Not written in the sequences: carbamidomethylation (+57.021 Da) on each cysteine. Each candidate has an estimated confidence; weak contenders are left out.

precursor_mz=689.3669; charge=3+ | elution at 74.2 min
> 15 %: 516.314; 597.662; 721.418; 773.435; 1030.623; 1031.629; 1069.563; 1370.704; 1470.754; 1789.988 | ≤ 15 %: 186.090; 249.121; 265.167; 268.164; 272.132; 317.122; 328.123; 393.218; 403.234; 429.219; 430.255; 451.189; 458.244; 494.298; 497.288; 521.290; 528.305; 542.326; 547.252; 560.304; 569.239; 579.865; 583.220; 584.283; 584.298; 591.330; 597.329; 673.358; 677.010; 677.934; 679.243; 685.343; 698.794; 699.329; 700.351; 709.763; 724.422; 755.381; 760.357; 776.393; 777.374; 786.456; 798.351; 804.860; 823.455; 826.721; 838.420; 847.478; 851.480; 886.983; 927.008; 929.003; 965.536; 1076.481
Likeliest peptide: FEPFSNEGKPLVVQFTVK - probable
Mods: none | Chemical formula: C98H148N22O27 | Theoretical neutral mass: 2065.0884 Da | Precursor mass error: -4.6 ppm | Observed mass: 2065.079 Da | Residues whose order the peaks leave open: F1-E2, P3-F4, S5-G8, P10-V12, V13-Q14, F15-K18
Peak assignments:
ion	m/z
y16	1789.99
y14²⁺	773.44
y6	721.42
y9 M+1	1031.63
y9	1030.62
a2	249.12
y4	494.30
y16-NH3²⁺	886.98
y16³⁺	597.33
y10²⁺	579.87

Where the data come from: The proteins had been digested by trypsin. Instrument for these spectra: timsTOF Pro.